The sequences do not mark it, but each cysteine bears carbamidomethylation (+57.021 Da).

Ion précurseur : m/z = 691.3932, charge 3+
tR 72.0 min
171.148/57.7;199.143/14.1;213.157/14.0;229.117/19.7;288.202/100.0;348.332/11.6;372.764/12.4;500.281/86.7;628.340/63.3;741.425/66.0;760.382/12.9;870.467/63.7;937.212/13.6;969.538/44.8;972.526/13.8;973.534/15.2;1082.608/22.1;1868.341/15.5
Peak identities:
y2	288.202
y4	500.281
y5	628.340
y6	741.425
y7	870.467
y8	969.538
y9	1082.608
b2	199.143
b9-H2O	972.526
a2	171.148
internal-LV	213.157
internal-VE	229.117
b9-H2O 13C	973.534
What it could be:
  VVTSFLETLLVELQPDLR [0.90]
Formula: C95H158N22O29
Matched intensity: 90%
Bond coverage: 8 of 17
Species: Toxoplasma gondii
Order not shown by the fragments: T3-L9, P15-D16, L17-R18

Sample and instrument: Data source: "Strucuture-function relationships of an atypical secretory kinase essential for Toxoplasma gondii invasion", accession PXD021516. The sample originates from Toxoplasma gondii GT1. For digestion, trypsin was used. Data were collected on Q Exactive Plus.